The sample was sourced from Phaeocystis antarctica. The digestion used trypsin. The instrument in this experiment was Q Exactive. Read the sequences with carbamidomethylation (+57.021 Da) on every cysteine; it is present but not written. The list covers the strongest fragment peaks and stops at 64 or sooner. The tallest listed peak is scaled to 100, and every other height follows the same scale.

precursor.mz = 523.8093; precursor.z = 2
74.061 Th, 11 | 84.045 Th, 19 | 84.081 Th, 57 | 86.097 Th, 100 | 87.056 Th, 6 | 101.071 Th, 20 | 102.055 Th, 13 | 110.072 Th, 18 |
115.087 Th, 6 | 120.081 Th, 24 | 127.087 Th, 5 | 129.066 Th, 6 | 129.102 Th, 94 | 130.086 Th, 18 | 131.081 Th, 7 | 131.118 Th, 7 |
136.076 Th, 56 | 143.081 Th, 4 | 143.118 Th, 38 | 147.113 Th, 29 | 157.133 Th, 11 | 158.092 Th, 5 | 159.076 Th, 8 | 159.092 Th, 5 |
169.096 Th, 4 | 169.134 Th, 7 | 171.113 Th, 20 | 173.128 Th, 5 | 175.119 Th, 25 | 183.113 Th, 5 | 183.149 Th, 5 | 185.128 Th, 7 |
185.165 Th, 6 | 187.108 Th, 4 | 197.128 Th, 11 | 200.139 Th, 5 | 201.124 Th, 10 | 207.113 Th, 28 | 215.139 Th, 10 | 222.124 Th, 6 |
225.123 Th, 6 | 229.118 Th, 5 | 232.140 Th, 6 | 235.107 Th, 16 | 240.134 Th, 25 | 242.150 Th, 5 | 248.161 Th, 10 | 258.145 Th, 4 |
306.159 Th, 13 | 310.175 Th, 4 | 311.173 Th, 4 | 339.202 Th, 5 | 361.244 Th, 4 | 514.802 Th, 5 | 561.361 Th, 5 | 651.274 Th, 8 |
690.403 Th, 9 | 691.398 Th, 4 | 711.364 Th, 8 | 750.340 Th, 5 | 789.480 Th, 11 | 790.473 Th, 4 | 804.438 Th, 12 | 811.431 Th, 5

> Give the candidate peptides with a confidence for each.
* EKVESLLTK: almost certain

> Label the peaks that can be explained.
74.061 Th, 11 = immonium T | 84.045 Th, 19 = immonium E-H2O | 84.081 Th, 57 = immonium K-NH3 | 86.097 Th, 100 = immonium L/I | 87.056 Th, 6 = unassigned | 101.071 Th, 20 = unassigned | 102.055 Th, 13 = a1 | 110.072 Th, 18 = unassigned |
115.087 Th, 6 = unassigned | 120.081 Th, 24 = unassigned | 127.087 Th, 5 = unassigned | 129.066 Th, 6 = unassigned | 129.102 Th, 94 = y1-H2O | 130.086 Th, 18 = y1-NH3 | 131.081 Th, 7 = unassigned | 131.118 Th, 7 = unassigned |
136.076 Th, 56 = unassigned | 143.081 Th, 4 = unassigned | 143.118 Th, 38 = unassigned | 147.113 Th, 29 = y1 | 157.133 Th, 11 = unassigned | 158.092 Th, 5 = unassigned | 159.076 Th, 8 = unassigned | 159.092 Th, 5 = unassigned |
169.096 Th, 4 = unassigned | 169.134 Th, 7 = unassigned | 171.113 Th, 20 = unassigned | 173.128 Th, 5 = unassigned | 175.119 Th, 25 = unassigned | 183.113 Th, 5 = unassigned | 183.149 Th, 5 = unassigned | 185.128 Th, 7 = unassigned |
185.165 Th, 6 = unassigned | 187.108 Th, 4 = unassigned | 197.128 Th, 11 = unassigned | 200.139 Th, 5 = unassigned | 201.124 Th, 10 = unassigned | 207.113 Th, 28 = unassigned | 215.139 Th, 10 = unassigned | 222.124 Th, 6 = unassigned |
225.123 Th, 6 = unassigned | 229.118 Th, 5 = unassigned | 232.140 Th, 6 = unassigned | 235.107 Th, 16 = unassigned | 240.134 Th, 25 = b2-H2O | 242.150 Th, 5 = unassigned | 248.161 Th, 10 = y2 | 258.145 Th, 4 = b2 |
306.159 Th, 13 = unassigned | 310.175 Th, 4 = unassigned | 311.173 Th, 4 = unassigned | 339.202 Th, 5 = b3-H2O | 361.244 Th, 4 = y3 | 514.802 Th, 5 = precursor-H2O 2+ | 561.361 Th, 5 = y5 | 651.274 Th, 8 = unassigned |
690.403 Th, 9 = y6 | 691.398 Th, 4 = unassigned | 711.364 Th, 8 = unassigned | 750.340 Th, 5 = unassigned | 789.480 Th, 11 = unassigned | 790.473 Th, 4 = unassigned | 804.438 Th, 12 = unassigned | 811.431 Th, 5 = unassigned

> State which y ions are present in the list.
y1, y2, y3, y5 and y6.

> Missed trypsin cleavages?
Total missed: 1 (after K2).